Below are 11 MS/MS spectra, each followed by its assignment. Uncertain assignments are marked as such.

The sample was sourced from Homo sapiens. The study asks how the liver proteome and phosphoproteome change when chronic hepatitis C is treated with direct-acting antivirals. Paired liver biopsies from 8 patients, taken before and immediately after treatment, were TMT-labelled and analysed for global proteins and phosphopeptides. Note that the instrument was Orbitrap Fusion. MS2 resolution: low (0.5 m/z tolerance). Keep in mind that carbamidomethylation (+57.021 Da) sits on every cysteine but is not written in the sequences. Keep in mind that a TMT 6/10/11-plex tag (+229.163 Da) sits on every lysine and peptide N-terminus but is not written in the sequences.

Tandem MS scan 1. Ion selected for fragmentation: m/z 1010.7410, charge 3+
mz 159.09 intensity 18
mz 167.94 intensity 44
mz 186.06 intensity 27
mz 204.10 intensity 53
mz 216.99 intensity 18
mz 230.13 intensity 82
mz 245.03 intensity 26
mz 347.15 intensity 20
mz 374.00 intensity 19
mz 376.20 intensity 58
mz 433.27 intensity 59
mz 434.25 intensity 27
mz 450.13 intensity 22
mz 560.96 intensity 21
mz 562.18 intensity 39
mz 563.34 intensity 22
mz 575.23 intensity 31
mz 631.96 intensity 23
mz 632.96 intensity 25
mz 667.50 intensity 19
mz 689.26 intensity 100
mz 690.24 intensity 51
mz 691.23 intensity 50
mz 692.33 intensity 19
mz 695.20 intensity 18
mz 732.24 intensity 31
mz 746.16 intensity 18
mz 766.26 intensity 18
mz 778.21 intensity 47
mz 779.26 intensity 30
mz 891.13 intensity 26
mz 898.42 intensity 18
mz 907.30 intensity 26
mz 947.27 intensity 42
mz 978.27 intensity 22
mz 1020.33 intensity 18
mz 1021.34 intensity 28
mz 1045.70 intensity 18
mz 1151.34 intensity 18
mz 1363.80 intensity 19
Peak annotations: no ion series assigned
Putative IDs: unknown

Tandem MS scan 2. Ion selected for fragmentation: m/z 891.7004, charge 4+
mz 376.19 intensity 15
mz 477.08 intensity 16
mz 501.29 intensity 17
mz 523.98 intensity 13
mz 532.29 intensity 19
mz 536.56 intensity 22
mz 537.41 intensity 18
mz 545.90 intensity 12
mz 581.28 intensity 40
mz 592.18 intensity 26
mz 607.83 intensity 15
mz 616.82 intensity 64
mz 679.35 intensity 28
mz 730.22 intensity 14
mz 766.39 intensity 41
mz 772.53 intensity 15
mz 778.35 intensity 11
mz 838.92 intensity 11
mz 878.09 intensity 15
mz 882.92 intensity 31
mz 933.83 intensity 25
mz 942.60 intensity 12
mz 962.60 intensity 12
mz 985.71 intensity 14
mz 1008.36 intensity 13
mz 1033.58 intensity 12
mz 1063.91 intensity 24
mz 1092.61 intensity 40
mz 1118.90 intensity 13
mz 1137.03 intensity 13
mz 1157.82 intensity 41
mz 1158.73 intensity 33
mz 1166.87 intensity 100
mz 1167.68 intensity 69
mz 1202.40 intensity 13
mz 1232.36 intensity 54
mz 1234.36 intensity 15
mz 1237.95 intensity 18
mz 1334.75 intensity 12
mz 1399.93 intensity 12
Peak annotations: no ion series assigned
Putative IDs: not identified

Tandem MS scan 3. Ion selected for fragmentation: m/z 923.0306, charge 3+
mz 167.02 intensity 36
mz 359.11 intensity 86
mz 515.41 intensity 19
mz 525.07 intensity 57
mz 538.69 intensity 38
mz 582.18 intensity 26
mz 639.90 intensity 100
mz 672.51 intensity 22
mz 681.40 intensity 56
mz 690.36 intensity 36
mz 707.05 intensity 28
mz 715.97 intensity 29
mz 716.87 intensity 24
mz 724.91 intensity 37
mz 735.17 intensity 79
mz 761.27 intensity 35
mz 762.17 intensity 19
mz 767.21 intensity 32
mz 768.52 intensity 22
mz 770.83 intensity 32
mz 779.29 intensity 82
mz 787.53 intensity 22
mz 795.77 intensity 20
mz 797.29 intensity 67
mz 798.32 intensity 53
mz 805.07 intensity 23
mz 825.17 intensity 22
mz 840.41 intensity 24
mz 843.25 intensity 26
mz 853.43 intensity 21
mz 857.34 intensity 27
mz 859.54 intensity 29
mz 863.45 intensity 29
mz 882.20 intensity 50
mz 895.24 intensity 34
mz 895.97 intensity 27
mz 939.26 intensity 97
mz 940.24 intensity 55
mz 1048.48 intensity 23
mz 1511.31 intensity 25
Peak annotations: {"639.90": "b9++", "939.26": "b6", "359.11": "y3 or b1", "735.17": "b4", "797.29": "y8-H3PO4", "681.40": "b10-H2O++", "940.24": "b6 M+1", "882.20": "b5", "538.69": "b7++", "690.36": "b10++", "761.27": "b11-H2O++", "895.24": "y8", "863.45": "b12++", "582.18": "b8++"}
Putative IDs:
- ECSEFGHSDTCWM(+15.99)PGQSS(+79.97)PSR: possible
- ECSEFGHSDTCWM(+15.99)PGQSSPS(+79.97)R: possible
- ECSEFGHSDTCWM(+15.99)PGQS(+79.97)SPSR: unlikely
The fragments leave the site open.

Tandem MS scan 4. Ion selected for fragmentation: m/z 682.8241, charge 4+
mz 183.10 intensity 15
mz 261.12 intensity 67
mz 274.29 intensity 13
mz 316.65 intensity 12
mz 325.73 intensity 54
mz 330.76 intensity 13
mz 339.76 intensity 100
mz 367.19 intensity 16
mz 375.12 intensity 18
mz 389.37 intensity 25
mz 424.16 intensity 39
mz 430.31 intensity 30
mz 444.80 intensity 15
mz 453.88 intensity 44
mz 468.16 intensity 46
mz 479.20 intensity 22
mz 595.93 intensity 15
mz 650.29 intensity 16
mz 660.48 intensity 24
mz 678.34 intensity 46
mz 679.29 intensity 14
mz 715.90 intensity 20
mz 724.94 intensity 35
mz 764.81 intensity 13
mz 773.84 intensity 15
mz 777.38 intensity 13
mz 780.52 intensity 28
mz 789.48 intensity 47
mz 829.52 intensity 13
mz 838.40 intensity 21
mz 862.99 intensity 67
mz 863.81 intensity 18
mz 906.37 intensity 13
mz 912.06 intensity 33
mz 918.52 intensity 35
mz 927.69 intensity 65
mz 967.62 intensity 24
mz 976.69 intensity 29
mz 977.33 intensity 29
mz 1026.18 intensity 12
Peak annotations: {"339.76": "b4++", "862.99": "y12-H3PO4++", "927.69": "y13-H3PO4++", "789.48": "y11-H3PO4++", "468.16": "b2", "453.88": "b6++", "724.94": "y10-H3PO4++", "912.06": "y12++", "430.31": "y5-H3PO4++", "976.69": "y13++", "389.37": "b5++", "660.48": "b4-H2O or y9-H3PO4++", "967.62": "y13-H2O++", "479.20": "y5++", "838.40": "y11++", "367.19": "b1", "773.84": "y10++", "595.93": "y8-H3PO4++", "777.38": "b5", "764.81": "y10-H2O++", "906.37": "b6", "1026.18": "y14++"}
Putative IDs:
- HTPLVEFEEEESDKRES(+79.97)E: probable
- HTPLVEFEEEES(+79.97)DKRESE: unlikely
The fragments leave the site open.
Taxon: Homo sapiens; Residues whose order the peaks leave open: P3-L4, E9-D13, K14-E18

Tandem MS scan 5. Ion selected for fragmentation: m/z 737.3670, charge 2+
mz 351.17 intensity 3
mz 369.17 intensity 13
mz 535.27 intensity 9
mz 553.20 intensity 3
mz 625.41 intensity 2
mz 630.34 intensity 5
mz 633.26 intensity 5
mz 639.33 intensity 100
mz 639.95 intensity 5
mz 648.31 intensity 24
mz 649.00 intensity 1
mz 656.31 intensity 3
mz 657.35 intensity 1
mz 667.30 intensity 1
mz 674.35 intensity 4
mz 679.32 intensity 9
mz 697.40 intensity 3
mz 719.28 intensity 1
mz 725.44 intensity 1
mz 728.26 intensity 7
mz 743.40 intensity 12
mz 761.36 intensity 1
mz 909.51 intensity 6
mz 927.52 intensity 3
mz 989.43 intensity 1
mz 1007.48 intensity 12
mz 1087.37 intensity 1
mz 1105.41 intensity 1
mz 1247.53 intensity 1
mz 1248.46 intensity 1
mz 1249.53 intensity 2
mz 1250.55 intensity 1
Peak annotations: no ion series assigned
Putative IDs: none found

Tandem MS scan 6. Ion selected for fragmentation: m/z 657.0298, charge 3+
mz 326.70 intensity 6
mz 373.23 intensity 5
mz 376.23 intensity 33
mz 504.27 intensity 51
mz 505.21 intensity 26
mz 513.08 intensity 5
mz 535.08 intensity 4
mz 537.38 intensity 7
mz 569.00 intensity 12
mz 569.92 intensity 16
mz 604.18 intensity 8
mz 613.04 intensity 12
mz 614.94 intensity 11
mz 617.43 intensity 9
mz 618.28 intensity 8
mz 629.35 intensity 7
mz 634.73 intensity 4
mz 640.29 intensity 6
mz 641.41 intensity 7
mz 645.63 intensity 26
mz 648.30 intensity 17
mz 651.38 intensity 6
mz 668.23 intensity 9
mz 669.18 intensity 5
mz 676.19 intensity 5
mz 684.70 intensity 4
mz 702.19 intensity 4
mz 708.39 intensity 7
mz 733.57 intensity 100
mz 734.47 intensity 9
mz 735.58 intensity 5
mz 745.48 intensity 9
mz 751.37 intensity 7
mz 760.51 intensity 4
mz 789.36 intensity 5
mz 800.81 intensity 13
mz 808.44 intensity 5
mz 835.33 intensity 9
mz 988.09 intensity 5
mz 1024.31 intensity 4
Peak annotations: {"733.57": "b11++", "504.27": "y2", "376.23": "y1", "613.04": "b9++", "617.43": "y3", "745.48": "y4", "604.18": "b9-H2O++ or b9-NH3++", "537.38": "y7++", "640.29": "b4-H2O", "373.23": "y4++", "1024.31": "b7", "684.70": "b11-H3PO4++"}
Putative IDs:
- IDSLS(+79.97)AQLSQLQK: possible
- IDS(+79.97)LSAQLSQLQK: possible
The fragments leave the site open.
Taxon: Homo sapiens

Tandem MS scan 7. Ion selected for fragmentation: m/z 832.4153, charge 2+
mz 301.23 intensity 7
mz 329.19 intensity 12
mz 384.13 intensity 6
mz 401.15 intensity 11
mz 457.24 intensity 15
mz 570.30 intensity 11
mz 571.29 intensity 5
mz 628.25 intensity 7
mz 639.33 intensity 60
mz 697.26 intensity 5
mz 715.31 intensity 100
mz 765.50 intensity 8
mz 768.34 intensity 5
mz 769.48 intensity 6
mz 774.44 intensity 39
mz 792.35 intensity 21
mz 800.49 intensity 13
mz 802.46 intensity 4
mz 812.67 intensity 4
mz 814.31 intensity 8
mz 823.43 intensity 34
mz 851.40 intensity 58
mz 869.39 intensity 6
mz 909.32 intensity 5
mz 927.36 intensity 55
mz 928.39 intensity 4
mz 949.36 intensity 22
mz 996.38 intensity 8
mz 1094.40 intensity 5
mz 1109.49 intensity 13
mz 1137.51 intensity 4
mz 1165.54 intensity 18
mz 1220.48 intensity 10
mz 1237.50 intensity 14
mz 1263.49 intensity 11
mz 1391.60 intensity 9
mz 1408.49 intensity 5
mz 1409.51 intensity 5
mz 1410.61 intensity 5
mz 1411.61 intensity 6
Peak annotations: {"715.31": "y7", "639.33": "b4-H3PO4", "851.40": "b6-H3PO4", "927.36": "y9", "823.43": "p-H2O++", "949.36": "b6", "1165.54": "b10-H3PO4", "457.24": "b2", "1237.50": "y12-H3PO4", "1109.49": "y11-H3PO4", "329.19": "b1", "401.15": "y3", "1263.49": "b10", "570.30": "b3", "1391.60": "b12-H3PO4", "996.38": "y10-H3PO4", "301.23": "a1", "628.25": "y6", "384.13": "y3-NH3", "697.26": "y7-H2O", "571.29": "y5", "909.32": "y9-H2O", "1094.40": "y10", "928.39": "y9 M+1"}
Putative IDs:
- VQIS(+79.97)PDSGGLPER: confident
Taxon: Homo sapiens; Residues whose order the peaks leave open: P5-D6, G9-L10, P11-R13

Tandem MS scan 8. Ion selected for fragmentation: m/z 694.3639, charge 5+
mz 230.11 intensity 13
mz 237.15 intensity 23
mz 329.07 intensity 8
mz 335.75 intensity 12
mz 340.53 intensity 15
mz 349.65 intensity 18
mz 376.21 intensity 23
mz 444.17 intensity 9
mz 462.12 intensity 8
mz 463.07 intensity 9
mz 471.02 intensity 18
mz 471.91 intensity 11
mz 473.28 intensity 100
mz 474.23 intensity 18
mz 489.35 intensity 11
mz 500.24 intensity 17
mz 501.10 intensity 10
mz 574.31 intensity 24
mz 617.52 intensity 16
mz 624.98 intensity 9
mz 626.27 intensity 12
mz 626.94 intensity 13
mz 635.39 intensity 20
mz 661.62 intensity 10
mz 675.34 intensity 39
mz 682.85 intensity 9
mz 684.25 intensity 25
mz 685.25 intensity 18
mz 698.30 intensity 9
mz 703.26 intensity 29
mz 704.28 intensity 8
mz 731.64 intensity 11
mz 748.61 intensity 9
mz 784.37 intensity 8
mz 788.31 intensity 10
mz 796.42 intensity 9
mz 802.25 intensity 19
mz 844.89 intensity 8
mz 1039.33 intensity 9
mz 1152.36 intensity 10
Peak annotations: no ion series assigned
Putative IDs: no confident match

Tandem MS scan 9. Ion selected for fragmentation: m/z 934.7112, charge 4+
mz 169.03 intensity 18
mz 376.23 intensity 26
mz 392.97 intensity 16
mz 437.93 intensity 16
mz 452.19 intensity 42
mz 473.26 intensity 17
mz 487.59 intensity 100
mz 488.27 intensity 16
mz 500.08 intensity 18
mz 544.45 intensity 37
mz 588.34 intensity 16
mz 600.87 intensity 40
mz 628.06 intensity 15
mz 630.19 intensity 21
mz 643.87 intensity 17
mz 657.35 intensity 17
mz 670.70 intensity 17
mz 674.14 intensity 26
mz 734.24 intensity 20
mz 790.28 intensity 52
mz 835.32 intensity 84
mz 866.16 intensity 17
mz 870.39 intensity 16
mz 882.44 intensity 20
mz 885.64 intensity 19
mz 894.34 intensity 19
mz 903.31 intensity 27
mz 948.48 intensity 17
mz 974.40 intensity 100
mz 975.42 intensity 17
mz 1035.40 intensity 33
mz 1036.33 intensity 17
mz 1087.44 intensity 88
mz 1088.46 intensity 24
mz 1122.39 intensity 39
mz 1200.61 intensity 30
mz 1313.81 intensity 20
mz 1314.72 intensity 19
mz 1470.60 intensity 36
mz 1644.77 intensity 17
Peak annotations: no ion series assigned
Putative IDs: no reliable match

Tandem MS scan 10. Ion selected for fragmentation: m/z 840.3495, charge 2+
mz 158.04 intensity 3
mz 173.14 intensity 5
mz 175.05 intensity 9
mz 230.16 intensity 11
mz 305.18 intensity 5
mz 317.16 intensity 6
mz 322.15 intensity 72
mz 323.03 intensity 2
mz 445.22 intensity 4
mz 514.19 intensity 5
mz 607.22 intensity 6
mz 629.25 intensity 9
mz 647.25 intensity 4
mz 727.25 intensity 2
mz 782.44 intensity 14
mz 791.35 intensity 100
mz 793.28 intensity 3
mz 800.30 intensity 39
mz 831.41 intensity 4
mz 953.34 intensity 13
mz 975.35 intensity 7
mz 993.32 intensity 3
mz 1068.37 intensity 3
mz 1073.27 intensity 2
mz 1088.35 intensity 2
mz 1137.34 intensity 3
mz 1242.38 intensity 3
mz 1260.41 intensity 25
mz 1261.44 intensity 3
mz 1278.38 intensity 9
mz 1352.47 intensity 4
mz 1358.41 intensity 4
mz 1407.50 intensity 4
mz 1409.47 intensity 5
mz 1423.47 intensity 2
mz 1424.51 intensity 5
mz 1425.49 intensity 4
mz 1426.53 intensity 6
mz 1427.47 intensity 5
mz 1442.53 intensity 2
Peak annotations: {"791.35": "p-H3PO4++", "322.15": "y2", "1260.41": "b10-H3PO4", "953.34": "y8", "175.05": "y1", "629.25": "b4-H3PO4", "975.35": "b7-H3PO4", "317.16": "b1", "607.22": "y5", "305.18": "y2-NH3", "514.19": "b3-H3PO4", "445.22": "b2", "831.41": "p-H2O++", "1407.50": "b11-H3PO4", "1358.41": "b10", "1068.37": "y9", "1137.34": "y10-H3PO4", "1261.44": "b10-H3PO4 M+1", "158.04": "y1-NH3", "793.28": "y7", "1088.35": "b8-H3PO4", "1073.27": "b7", "727.25": "b4"}
Putative IDs:
- SQS(+79.97)DCGELGDFR: confident
Taxon: Homo sapiens; Residues whose order the peaks leave open: G6-E7, L8-D10

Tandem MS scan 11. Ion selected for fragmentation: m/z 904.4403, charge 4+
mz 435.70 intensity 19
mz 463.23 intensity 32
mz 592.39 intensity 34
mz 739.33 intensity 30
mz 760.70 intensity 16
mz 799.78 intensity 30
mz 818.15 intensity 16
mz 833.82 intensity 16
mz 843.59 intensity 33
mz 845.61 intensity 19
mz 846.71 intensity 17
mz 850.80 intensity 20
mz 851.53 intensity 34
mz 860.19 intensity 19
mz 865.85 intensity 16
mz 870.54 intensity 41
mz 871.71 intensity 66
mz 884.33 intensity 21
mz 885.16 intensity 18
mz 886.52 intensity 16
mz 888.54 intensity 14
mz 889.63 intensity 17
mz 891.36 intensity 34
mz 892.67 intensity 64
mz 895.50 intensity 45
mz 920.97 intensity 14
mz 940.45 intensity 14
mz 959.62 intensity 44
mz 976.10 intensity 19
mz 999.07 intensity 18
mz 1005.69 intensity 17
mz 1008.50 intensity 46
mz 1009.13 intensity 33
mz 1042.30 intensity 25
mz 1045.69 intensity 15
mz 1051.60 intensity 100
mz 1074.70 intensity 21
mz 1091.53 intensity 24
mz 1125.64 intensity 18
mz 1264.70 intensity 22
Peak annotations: no ion series assigned
Putative IDs: no confident match